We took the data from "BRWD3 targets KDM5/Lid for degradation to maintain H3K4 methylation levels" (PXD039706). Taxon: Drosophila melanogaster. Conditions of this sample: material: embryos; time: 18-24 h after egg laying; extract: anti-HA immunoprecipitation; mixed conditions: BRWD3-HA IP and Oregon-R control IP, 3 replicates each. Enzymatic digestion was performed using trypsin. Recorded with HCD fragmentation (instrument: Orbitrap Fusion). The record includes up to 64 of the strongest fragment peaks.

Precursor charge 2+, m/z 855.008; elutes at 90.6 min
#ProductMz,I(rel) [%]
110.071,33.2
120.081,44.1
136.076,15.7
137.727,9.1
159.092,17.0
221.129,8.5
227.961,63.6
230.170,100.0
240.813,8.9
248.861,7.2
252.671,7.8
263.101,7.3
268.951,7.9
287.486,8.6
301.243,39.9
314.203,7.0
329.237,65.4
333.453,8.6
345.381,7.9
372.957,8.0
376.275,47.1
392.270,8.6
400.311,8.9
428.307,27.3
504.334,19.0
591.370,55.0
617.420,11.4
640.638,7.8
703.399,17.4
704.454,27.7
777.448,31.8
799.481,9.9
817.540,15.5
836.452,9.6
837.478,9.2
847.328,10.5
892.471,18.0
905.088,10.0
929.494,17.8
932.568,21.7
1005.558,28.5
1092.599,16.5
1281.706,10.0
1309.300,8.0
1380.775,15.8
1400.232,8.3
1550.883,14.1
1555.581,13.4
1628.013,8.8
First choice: (+229.16)-VVYLLDC(+57.02)LQK(+229.16)
Certainty: 99%
Modified residues: a TMT 6/10/11-plex tag on the N-terminus, carbamidomethylation on C7 and a TMT 6/10/11-plex tag on K10
Calculated monoisotopic mass: 1707.9999 Da
Matched intensity: 59%
From protein: ATP-dependent RNA helicase abstrakt (abs, Q9V3C0)
Residues: 417-426
Species: Drosophila melanogaster
Observed mass: 1708.001 Da
Order not shown by the fragments: none
Peaks accounted for: 136.076 Imm-Y, 230.170 whole tag, 301.243 a1, 329.237 b1, 376.275 y1, 400.311 a2, 428.307 b2, 504.334 y2, 591.370 b3, 617.420 y3, 704.454 b4, 777.448 y4, 817.540 b5, 892.471 y5, 932.568 b6, 1005.558 y6, 1092.599 b7, 1281.706 y8, 1380.775 y9